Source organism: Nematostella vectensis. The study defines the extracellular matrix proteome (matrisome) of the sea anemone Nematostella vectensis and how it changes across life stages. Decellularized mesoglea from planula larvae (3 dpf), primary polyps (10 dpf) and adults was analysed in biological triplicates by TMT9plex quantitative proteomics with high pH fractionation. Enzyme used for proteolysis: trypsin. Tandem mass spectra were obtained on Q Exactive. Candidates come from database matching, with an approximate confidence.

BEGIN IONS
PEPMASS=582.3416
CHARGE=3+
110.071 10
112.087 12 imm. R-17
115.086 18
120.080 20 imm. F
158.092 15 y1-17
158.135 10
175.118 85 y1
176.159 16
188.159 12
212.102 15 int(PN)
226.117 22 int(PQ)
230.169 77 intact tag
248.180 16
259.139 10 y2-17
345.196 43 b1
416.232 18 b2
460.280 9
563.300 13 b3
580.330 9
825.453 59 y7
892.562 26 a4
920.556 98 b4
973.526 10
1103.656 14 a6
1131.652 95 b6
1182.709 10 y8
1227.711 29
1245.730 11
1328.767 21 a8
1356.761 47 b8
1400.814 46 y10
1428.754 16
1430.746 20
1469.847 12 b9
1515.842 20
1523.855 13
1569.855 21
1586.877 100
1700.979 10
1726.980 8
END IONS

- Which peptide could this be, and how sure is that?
  [TMT6plex]-DAFK[TMT6plex]PNPQLTR [99%]

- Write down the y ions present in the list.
  y1, y7, y8 and y10.

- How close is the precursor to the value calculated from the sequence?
  The m/z calculates to 582.3419, so the error is -0.4 ppm.

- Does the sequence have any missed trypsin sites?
  There are none.

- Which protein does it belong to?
  Ig-like domain-containing protein (NEMVEDRAFT_v1g247910, A7SXA1), residues 257 to 267.